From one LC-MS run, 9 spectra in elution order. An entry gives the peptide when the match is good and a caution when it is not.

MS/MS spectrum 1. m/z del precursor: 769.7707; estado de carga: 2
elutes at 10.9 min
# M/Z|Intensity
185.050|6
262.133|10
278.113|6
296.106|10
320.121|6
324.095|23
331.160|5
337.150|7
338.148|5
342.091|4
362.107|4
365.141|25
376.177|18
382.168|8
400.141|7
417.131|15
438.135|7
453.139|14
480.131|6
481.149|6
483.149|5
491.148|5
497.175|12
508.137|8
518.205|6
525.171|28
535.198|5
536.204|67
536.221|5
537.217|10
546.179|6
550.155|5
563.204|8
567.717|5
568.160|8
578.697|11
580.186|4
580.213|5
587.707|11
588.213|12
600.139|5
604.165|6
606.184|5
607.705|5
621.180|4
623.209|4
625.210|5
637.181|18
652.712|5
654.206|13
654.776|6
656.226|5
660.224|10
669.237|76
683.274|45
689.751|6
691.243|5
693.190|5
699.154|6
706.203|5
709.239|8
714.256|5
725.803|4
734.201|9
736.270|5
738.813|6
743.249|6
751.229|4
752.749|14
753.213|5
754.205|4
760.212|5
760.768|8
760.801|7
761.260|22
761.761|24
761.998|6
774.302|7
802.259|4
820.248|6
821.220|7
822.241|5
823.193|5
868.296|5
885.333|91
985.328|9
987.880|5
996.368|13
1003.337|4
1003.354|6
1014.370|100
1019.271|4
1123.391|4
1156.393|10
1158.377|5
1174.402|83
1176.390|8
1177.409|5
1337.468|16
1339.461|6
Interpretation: SNYC(+57.02)EDSFC(+57.02)NDK (99%)
Chemical formula: C61H87N17O26S2 | Matched intensity: 67% | Cleavages seen: 8 of 11 | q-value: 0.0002 | Neutral mass: 1537.527 Da
Marked peaks: b2-NH3 (185.05) | y2 (262.13) | internal NY (278.11) | internal YC(+57.02) (324.10) | a3 (337.15) | b3 (365.14) | y3 (376.18) | internal YC(+57.02)E (453.14) | a4 (497.18) | b4-NH3 (508.14) | y4-H2O (518.21) | b4 (525.17) | y4 (536.20) | y9-H2O^2+ (578.70) | y9^2+ (587.71) | y9^2+ 13C (588.21) | b5-NH3 (637.18) | b5 (654.21) | y10-H2O^2+ (660.22) | y10^2+ (669.24) | y5 (683.27) | b6-H2O (751.23) | precursor-H2O^2+ (760.77) | precursor-NH3^2+ (761.26) | precursor-NH3^2+ 13C (761.76) | y7-NH3 (868.30) | y7 (885.33) | b8-H2O (985.33) | y8-H2O (996.37) | b8 (1003.35) | y8 (1014.37) | y9-H2O (1156.39) | y9 (1174.40) | y10 (1337.47)

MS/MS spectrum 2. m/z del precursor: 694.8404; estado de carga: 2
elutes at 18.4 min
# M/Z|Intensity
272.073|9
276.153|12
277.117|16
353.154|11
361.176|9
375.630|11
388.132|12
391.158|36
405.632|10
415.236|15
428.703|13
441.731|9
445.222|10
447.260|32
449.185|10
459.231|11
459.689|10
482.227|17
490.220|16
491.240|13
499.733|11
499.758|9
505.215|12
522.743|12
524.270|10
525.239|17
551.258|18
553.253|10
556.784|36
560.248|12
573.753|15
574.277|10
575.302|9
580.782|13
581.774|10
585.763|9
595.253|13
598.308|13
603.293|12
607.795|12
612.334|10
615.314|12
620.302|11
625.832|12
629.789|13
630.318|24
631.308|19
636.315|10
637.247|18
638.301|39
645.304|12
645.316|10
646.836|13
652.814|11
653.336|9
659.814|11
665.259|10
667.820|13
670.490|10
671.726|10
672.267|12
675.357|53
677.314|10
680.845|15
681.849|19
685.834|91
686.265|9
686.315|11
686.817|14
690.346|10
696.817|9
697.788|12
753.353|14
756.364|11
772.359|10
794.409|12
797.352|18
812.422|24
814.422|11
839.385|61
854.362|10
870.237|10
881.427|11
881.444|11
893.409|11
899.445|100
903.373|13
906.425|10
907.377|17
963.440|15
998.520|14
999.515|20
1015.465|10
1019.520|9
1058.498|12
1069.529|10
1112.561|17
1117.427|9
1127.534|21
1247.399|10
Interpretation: EFNVSHTQALDK (99%)
Chemical formula: C60H93N17O21 | Matched intensity: 33% | Cleavages seen: 7 of 11 | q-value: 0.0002 | Neutral mass: 1387.666 Da
Marked peaks: b2 (277.12) | b3 (391.16) | b4 (490.22) | y9^2+ (499.76) | y10^2+ (556.78) | y11^2+ (630.32) | y6 (675.36) | precursor-H2O^2+ (685.83) | precursor-NH3^2+ (686.32) | precursor-NH3^2+ 13C (686.82) | y7-H2O (794.41) | b7-H2O (797.35) | y7 (812.42) | y8-H2O (881.44) | y8 (899.45) | y9 (998.52) | y10 (1112.56) | b10 (1127.53)

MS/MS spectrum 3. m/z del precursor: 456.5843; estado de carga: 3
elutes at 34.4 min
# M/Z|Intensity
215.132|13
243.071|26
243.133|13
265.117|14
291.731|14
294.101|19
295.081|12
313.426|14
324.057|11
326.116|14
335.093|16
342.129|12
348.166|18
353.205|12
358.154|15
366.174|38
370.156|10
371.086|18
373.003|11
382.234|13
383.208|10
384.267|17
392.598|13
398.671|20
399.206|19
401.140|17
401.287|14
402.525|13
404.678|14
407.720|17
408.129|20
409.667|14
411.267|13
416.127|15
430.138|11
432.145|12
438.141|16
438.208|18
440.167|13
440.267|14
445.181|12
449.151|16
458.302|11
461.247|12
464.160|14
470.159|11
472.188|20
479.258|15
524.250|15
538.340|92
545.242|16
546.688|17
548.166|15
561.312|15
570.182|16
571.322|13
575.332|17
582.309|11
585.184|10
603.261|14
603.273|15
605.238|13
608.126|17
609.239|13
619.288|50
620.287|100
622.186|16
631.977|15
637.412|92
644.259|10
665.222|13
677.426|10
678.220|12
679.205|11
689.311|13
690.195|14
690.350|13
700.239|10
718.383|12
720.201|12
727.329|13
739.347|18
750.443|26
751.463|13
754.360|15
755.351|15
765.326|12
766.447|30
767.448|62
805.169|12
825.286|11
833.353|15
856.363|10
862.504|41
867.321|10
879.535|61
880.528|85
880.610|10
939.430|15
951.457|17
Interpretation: TQQMLEVHLLR (95%)
Chemical formula: C59H102N18O17S | Matched intensity: 24% | Cleavages seen: 5 of 10 | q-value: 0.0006 | Neutral mass: 1366.731 Da
Marked peaks: internal EVH-H2O (348.17) | internal EVH (366.17) | y3-NH3 (384.27) | y3 (401.29) | y7^2+ (440.27) | b4-NH3 (472.19) | internal LEVH (479.26) | y4 (538.34) | y9-NH3^2+ (561.31) | y5 (637.41) | y6 (766.45) | y7-NH3 (862.50) | y7 (879.54)

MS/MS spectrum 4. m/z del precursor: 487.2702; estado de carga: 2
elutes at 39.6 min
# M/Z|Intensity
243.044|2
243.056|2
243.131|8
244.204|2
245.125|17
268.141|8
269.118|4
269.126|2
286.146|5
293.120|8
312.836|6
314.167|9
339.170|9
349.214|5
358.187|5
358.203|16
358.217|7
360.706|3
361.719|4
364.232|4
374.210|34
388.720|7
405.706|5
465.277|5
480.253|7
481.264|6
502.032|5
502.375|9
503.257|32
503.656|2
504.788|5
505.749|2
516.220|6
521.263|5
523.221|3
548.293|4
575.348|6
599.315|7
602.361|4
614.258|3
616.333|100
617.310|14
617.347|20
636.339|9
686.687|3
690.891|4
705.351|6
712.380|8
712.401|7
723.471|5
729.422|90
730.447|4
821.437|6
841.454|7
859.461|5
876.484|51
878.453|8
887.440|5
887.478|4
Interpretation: PFLLEAQR (99%)
Chemical formula: C45H72N12O12 | Matched intensity: 59% | Cleavages seen: 5 of 7 | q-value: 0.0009 | Neutral mass: 972.526 Da
Marked peaks: y4-H2O^2+ (243.13) | b2 (245.13) | y2-NH3 (286.15) | internal LEA (314.17) | b3 (358.22) | y3 (374.21) | y4 (503.26) | y5-NH3 (599.32) | y5 (616.33) | y6-NH3 (712.40) | y6 (729.42) | y7-NH3 (859.46) | y7 (876.48)

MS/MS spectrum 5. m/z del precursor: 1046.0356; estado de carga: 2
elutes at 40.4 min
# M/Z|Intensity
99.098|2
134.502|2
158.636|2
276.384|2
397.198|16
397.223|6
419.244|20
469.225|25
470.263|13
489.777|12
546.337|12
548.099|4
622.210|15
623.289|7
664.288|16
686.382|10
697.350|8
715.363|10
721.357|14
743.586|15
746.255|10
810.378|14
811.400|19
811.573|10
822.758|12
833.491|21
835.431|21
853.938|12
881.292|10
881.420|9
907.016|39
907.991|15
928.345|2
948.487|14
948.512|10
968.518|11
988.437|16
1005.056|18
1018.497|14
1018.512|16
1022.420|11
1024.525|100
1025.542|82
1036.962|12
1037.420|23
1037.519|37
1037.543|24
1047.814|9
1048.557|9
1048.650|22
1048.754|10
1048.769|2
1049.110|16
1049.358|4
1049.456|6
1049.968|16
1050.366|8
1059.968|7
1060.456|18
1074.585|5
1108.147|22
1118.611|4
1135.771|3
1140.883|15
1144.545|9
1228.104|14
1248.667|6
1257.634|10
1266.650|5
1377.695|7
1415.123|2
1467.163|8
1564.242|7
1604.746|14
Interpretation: DQLIHNLLK(+43.01)EEQTPQNK (35%)
Neutral mass: 2090.057 Da
Marked peaks: b4 (470.26) | y6-H2O (697.35) | y6 (715.36) | b6 (721.36) | y13^2+ (811.40) | precursor-NH3^2+ (1037.54) | b9 (1118.61) | y9 (1144.55) | y10 (1257.63)

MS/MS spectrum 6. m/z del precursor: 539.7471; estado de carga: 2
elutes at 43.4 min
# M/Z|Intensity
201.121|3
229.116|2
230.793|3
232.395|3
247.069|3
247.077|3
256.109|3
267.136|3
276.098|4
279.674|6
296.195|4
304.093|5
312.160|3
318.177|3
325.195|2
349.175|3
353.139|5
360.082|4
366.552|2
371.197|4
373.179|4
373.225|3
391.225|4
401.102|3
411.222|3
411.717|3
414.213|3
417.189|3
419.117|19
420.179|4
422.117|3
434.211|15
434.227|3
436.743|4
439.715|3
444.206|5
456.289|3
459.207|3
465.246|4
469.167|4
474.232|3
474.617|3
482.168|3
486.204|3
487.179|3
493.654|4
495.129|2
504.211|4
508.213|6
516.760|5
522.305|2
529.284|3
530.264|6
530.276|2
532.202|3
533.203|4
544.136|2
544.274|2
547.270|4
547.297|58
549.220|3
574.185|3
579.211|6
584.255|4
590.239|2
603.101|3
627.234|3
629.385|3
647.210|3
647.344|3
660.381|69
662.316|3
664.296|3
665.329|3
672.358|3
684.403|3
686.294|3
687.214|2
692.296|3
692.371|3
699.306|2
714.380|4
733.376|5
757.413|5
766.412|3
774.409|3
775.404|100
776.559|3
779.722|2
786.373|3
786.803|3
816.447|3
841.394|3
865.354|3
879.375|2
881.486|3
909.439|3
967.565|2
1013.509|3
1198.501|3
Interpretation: DGMDILC(+57.02)VR (98%)
Chemical formula: C43H75N13O15S2 | Matched intensity: 50% | Cleavages seen: 4 of 8 | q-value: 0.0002 | Neutral mass: 1077.480 Da
Marked peaks: internal DI-CO (201.12) | internal DI (229.12) | a3 (276.10) | b3 (304.09) | y3-NH3 (417.19) | b4 (419.12) | y3 (434.21) | y4-H2O (529.28) | y4-NH3 (530.28) | b5 (532.20) | y4 (547.30) | y5 (660.38) | y6 (775.40)

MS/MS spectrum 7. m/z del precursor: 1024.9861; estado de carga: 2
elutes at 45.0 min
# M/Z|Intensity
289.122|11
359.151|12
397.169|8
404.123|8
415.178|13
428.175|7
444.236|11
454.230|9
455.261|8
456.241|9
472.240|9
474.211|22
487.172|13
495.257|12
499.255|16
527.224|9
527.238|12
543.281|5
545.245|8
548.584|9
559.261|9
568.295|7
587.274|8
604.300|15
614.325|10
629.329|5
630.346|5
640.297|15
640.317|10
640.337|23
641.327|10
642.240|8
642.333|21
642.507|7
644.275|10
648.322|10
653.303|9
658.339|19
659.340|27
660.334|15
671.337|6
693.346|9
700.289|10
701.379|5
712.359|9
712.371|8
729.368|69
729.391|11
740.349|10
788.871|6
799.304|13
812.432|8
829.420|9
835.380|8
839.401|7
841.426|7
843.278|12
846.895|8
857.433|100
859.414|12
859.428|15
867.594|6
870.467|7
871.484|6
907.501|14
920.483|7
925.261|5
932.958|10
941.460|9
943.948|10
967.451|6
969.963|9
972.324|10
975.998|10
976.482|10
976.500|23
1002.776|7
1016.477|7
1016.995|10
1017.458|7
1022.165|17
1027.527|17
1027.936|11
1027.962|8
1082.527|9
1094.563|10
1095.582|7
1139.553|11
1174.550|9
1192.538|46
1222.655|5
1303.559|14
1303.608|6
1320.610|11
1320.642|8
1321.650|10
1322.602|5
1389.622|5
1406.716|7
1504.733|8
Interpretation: SVSEAALAQPQGPLGTDS(+79.97)LK (70%) / SVSEAALAQPQGPLGT(+79.97)DSLK (15%)
Neutral mass: 2047.958 Da
Marked peaks (best match): internal SEAA (359.15) | y4-H3PO4 (444.24) | b5 (474.21) | b6-H2O (527.24) | b6 (545.25) | b7-H2O (640.34) | b7 (658.34) | y6 (700.29) | a8 (701.38) | b8 (729.37) | y8-H3PO4 (812.43) | b9 (857.43) | y9 (967.45) | precursor-H3PO4^2+ (976.00) | precursor-NH3^2+ (1016.48) | b11 (1082.53) | y11-H3PO4 (1094.56) | b12 (1139.55) | y11-H2O (1174.55) | y11 (1192.54) | y12-H3PO4 (1222.66) | y12-NH3 (1303.61) | y12 (1320.61) | b15 (1406.72) | y14 (1504.73)

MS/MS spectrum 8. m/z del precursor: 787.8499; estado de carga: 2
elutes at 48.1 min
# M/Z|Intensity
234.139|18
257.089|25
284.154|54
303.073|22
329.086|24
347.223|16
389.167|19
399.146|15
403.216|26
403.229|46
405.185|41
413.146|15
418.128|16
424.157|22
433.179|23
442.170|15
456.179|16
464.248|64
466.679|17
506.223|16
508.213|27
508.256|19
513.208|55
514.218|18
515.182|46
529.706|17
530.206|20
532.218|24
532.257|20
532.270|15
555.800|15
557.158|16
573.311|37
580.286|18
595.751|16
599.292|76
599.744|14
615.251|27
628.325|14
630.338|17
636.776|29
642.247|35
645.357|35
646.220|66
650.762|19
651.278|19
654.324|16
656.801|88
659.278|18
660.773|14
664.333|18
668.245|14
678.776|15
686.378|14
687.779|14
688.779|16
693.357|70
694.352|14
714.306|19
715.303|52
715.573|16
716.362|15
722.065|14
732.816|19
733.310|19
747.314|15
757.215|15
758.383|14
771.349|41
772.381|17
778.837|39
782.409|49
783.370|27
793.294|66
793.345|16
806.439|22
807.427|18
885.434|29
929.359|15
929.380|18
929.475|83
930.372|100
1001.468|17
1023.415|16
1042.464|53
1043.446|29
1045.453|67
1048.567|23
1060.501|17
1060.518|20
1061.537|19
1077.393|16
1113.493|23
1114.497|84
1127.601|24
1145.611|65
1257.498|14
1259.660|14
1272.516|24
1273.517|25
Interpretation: FDDHMFHIEGAQK (99%)
Chemical formula: C70H99N19O21S | Matched intensity: 32% | Cleavages seen: 11 of 12 | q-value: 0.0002 | Neutral mass: 1573.685 Da
Marked peaks: y4 (403.23) | b8-H2O^2+ (513.21) | b4 (515.18) | y5 (532.27) | y10^2+ (599.29) | b10^2+ (615.25) | y6-NH3 (628.33) | y6 (645.36) | b5 (646.22) | b11^2+ (650.76) | y11^2+ (656.80) | y12^2+ (714.31) | precursor-H2O^2+ (778.84) | y7 (782.41) | b6 (793.29) | y8 (929.48) | b7 (930.37) | b8 (1043.45) | y9 (1060.52)

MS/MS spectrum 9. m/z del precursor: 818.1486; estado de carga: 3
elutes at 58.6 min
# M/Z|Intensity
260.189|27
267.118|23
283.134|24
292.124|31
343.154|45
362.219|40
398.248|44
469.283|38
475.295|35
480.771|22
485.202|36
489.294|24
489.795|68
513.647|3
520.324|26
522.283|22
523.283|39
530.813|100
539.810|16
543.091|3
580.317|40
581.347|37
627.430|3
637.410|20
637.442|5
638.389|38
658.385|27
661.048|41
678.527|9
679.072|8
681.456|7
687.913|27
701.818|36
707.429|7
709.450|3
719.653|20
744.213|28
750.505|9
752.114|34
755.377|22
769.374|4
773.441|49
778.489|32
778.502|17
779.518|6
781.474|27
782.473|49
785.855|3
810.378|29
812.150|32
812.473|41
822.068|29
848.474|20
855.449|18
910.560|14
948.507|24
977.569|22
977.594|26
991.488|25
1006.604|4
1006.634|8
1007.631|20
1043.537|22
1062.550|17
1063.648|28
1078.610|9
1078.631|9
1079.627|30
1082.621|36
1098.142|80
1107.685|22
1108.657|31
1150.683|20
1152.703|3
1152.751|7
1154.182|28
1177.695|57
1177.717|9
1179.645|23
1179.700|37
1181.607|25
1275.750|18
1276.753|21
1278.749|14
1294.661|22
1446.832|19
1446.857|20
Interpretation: AGALRPLVQATVPATPKPPVLDLK (90%)
Chemical formula: C113H194N30O30 | Matched intensity: 30% | Cleavages seen: 8 of 23 | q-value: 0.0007 | Neutral mass: 2451.424 Da
Marked peaks: internal GALR (398.25) | b5 (469.28) | b10^2+ (489.29) | b11-H2O^2+ (530.81) | b11^2+ (539.81) | y11-NH3^2+ (581.35) | y12^2+ (638.39) | y13^2+ (687.91) | b8 (778.49) | y7 (781.47) | precursor-H2O^3+ (812.15) | precursor-NH3^3+ (812.47) | b10 (977.59) | y9 (1006.63) | b11 (1078.63) | y10 (1107.69) | y22-NH3^2+ (1154.18) | b12 (1177.70) | y12 (1275.75) | y12 13C (1276.75) | b15 (1446.83)

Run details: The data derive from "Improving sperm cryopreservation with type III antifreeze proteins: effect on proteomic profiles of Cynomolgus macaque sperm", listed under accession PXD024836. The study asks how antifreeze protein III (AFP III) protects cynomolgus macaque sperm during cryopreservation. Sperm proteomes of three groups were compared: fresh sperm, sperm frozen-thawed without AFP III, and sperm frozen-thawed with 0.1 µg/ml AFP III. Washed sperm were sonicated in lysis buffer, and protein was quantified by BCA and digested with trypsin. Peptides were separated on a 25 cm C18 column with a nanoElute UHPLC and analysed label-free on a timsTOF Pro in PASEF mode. Experimental condition: organism: Macaca fascicularis; material: sperm. The protease used was trypsin. The peptides were measured on timsTOF Pro.